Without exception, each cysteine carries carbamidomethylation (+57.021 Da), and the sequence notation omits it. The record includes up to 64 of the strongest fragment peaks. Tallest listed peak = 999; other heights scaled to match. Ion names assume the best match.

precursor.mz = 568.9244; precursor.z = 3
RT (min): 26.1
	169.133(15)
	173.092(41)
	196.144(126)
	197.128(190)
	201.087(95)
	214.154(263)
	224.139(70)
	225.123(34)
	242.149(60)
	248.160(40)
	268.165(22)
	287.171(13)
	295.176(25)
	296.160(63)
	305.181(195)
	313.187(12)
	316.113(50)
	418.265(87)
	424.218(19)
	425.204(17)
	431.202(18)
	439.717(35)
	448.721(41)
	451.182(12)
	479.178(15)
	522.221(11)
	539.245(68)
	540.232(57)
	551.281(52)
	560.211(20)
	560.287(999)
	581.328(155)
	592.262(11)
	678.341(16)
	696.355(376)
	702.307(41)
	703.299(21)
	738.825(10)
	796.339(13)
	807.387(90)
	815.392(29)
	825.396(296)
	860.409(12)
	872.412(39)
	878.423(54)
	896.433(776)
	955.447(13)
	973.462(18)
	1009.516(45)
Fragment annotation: 738.825 y12 2+ | 796.339 y13 2+
Top hit: LDNTETHDQWGNFK (confidence 0.60)
Neutral mass: 1703.751 Da

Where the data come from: The material is from Saccharomyces cerevisiae. Recorded for this sample: strain: BY4741; material: isolated vacuoles; genotype: wild type; time: stationary phase. The enzyme used for digestion was trypsin. Instrument and fragmentation method: Orbitrap Eclipse, HCD.